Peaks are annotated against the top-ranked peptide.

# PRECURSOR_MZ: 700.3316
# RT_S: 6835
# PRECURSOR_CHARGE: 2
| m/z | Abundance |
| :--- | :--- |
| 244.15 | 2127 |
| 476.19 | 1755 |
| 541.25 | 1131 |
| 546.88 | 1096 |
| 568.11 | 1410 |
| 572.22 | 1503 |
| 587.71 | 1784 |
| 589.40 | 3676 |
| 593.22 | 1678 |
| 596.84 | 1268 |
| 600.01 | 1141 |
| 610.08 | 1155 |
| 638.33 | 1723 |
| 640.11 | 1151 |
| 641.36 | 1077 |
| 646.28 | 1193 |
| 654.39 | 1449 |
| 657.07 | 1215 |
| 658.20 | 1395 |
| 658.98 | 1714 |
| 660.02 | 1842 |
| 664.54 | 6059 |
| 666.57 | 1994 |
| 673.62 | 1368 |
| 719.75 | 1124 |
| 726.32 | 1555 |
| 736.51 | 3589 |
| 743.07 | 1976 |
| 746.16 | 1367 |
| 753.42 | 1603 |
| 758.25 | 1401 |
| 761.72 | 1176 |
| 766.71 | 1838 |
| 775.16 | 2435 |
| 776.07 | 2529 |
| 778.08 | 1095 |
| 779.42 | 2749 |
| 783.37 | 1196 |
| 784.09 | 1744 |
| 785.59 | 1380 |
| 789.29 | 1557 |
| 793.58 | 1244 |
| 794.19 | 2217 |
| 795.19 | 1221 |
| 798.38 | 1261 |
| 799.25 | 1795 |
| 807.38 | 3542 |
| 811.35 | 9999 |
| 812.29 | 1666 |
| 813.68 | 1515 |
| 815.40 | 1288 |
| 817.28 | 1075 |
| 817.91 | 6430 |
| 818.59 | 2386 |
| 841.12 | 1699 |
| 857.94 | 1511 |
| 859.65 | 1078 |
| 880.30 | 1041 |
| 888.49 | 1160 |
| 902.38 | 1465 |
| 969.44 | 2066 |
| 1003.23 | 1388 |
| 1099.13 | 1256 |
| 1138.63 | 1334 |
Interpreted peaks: {"244.15": "y2", "476.19": "b4", "572.22": "b5-NH3", "589.40": "b5", "593.22": "y5", "664.54": "y6", "736.51": "b6", "789.29": "b7-H2O", "807.38": "b7", "811.35": "y7", "812.29": "y7 iso1", "1138.63": "b10-H2O"}
Interpretation: DTQMIFATTFPQ, 90%
Molecular formula: C63H94N14O20S
Calculated monoisotopic mass: 1398.6490 Da
Mass error: -0.2 ppm
Explained intensity: 32%
Cleavages seen: 5 of 11
Source protein: C-22 sterol desaturase ERG5 (erg5, O13820)
Residues: 493-504
Measured neutral mass: 1398.649 Da
Order taken from the database: D1-M4, T8-F10, P11-Q12

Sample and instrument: Species sampled: Schizosaccharomyces pombe OY26. Digestion: Asp-N. These are CID spectra acquired on LTQ Orbitrap Elite. Fragments were measured at unit resolution, so match them within 0.5 m/z.